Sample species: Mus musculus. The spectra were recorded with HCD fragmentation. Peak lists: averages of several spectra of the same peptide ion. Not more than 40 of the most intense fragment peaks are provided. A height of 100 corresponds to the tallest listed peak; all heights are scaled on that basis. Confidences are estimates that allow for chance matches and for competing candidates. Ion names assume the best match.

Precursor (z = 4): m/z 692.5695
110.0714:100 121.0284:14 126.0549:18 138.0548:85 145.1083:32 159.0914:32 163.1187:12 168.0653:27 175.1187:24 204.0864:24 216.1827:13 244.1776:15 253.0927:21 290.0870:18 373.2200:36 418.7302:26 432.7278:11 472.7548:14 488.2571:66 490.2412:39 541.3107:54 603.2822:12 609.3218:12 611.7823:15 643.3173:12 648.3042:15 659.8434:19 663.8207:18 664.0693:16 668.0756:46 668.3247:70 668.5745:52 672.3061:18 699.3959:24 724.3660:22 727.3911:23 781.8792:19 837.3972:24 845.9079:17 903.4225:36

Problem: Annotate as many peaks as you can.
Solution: 175.1187 [y1]; 488.2571 [y6]; 603.2822 [y7]; 244.1776 [b1]; 373.2200 [b2]; 541.3107 [b4]; 727.3911 [b5]; 432.7278 [b6^2+]; 490.2412 [b7^2+]; 611.7823 [b9^2+]; 672.3061 [y8-H3PO4]; 472.7548 [y9-H3PO4^2+]; 609.3218 [y12-H3PO4^2+]; 659.8434 [y13-H3PO4^2+]; 724.3660 [y14-H3PO4^2+]; 781.8792 [y15-H3PO4^2+]; 845.9079 [y16-H3PO4^2+]; 903.4225 [y17-H3PO4^2+]; 216.1827 [a1]; 699.3959 [a5]; 668.0756 [precursor-H3PO4^4+]; 253.0927 [internal HD]; 110.0714 [imm(H)]; 159.0914 [imm(W)]; 145.1083 [whole tag]; 668.3247 [precursor-H3PO4^4+ isotope]; 668.5745 [precursor-H3PO4^4+ 2nd isotope]

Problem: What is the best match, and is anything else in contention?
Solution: (itraq4)-VEPAWHDQDETSSVK(itraq4)S(ph)DGAGGAR
Certainty: 0.95

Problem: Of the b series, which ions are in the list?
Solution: b1, b2, b4, b5, b6, b7 and b9.